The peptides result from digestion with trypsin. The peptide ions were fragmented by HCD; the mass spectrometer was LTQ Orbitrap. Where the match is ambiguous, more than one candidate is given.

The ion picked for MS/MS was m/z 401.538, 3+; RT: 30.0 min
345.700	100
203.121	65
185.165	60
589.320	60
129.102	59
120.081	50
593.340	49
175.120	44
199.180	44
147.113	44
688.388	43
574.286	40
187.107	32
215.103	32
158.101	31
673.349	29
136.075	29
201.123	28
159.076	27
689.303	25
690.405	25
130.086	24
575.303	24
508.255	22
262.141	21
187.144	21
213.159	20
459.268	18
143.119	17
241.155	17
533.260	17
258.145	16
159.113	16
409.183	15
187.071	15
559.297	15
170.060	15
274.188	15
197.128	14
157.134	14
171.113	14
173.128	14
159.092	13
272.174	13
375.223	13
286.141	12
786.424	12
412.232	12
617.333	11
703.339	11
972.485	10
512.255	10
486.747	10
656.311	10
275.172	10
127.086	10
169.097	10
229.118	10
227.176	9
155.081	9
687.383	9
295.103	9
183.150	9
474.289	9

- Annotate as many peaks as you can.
  a2 at 203.121, y1-H2O at 129.102, immonium F at 120.081, y1 at 147.113, y5 at 673.349, y1-NH3 at 130.086, y2-NH3 at 258.145, y4 at 559.297, int VDA at 286.141, y6 at 786.424, y3 at 412.232, y8 at 972.485, b5-H2O at 512.255, y8++ at 486.747, y5-NH3 at 656.311, y2 at 275.172

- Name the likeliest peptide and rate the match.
  MVDALNFHQK
Reliability: 99%

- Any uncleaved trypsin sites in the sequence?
  No missed sites.

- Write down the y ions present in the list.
  y1, y2, y3, y4, y5, y6 and y8.

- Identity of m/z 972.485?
  m/z 972.485 is identified as y8, representing the last 8 residues (DALNFHQK), charge 1+.